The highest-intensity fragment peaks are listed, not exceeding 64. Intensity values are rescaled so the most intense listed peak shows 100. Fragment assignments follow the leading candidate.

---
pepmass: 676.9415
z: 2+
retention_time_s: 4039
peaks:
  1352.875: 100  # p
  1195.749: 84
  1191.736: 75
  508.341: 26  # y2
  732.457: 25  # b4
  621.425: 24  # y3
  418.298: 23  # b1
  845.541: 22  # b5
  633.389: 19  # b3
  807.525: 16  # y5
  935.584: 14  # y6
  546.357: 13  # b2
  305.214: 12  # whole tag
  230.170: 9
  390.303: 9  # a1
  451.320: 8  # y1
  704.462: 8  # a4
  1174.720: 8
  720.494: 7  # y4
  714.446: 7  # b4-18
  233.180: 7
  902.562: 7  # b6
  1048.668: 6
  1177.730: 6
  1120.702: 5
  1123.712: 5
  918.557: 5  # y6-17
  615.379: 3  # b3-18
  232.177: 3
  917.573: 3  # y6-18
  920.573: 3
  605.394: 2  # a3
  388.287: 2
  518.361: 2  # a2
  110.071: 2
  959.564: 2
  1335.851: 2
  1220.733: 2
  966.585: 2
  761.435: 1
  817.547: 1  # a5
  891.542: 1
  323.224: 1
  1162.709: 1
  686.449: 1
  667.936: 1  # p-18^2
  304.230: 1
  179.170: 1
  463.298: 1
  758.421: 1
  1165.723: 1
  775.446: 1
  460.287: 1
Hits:
* [TMTpro]-LQSVLGK[TMTpro] [high]
PTMs: a TMTpro tag on the N-terminus and a TMTpro tag on K7; Formula: C49[13C]14H111N11[15N]4O16; Calculated mass: 1351.8684 Da; Bond coverage: 6 of 6; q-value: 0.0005; Organism: Rattus norvegicus; Observed mass: 1351.868 Da; Order taken from the database: none

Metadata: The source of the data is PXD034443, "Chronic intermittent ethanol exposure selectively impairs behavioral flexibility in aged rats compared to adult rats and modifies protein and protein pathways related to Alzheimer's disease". The analysed material came from Rattus norvegicus. The sample: material: hippocampus; time: aged (70 weeks old at start); tmt mix: ethanol gavage and water gavage rats; fraction: 21. The digesting enzyme was trypsin. Instrument: Q Exactive HF.